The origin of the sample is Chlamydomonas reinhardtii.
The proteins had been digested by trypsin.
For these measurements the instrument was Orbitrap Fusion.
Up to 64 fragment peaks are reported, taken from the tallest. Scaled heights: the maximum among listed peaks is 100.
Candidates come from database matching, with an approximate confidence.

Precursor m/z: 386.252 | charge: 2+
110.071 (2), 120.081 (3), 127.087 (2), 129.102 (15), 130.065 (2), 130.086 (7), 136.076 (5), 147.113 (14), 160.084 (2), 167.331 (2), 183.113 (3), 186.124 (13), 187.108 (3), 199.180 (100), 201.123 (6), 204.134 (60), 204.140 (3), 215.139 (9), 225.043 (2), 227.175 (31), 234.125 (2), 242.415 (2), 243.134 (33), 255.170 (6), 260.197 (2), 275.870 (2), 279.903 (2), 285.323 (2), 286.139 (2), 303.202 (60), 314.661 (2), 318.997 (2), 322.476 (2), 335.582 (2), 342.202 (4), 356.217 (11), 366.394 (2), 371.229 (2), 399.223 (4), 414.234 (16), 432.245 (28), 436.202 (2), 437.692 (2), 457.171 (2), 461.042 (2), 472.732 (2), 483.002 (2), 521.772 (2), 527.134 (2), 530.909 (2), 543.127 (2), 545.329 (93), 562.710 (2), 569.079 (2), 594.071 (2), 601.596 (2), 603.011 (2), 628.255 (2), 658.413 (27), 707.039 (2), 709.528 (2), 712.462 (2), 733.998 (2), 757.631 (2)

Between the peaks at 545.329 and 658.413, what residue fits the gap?
Subtraction gives 113.084, which matches the residue mass of leucine or isoleucine (L/I) (113.084).

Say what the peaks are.
147.113 y1 | 204.134 y2 | 303.202 y3 | 432.245 y4 | 545.329 y5 | 658.413 y6 | 227.175 b2 | 129.102 y1-H2O | 130.086 y1-NH3 | 186.124 y2-H2O | 187.108 y2-NH3 | 414.234 y4-H2O | 199.180 a2 | 215.139 IE-CO internal | 243.134 IE internal | 286.139 EVG internal | 342.202 IEV internal | 356.217 LIE internal | 399.223 IEVG internal

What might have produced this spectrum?
LLIEVGK (prob. 99%)